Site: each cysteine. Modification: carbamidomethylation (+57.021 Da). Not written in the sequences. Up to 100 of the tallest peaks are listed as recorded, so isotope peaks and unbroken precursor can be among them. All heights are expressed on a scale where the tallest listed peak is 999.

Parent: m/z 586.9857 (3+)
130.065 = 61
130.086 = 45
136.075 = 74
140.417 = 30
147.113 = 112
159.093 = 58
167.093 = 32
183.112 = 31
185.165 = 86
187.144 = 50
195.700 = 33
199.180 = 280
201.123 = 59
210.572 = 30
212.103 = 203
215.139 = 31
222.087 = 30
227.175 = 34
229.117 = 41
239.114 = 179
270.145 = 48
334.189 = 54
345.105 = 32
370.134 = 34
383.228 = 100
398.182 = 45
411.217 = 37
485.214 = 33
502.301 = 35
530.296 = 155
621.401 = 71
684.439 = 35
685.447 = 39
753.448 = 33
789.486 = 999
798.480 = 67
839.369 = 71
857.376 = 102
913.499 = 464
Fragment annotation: y1 = 147.113, y5 = 621.401, y7 = 789.486, b2 = 229.117, b8 = 857.376, y1-17 = 130.086, b8-18 = 839.369, a2 = 201.123, int(PAT) = 270.145, int(IPAT) = 383.228, int(PNW) = 398.182, int(PNWS) = 485.214, int(PATLF) = 530.296, W immonium = 159.093
Likeliest peptide: IDPNWSGSIPATLFIK [90%]
Calculated mass: 1757.9352 Da; Share of listed intensity explained: 49%; Cleavages seen: 5 of 15; Protein match: Redoxin domain protein (Fjoh_4145, A5FCB6); Protein's organism: Flavobacterium johnsoniae; Measured neutral mass: 1757.935 Da; Order not fixed by the main ion series: I1-D2, P3-S8, P10-A11, T12-I15

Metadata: Sample source (organism): Flavobacterium johnsoniae. Conditions of this sample: strain: CJ1827 (streptomycin-resistant derivative of ATCC 17061); material: cell lysate; medium: Casitone Yeast Extract (CYE); extract: anti-GFP co-immunoprecipitation after DSSO cross-linking. Proteolytic enzyme: trypsin. The instrument in this experiment was Q Exactive Plus. These are deconvoluted peaks, so an ion of higher charge, the precursor included, can appear at its 1+ m/z.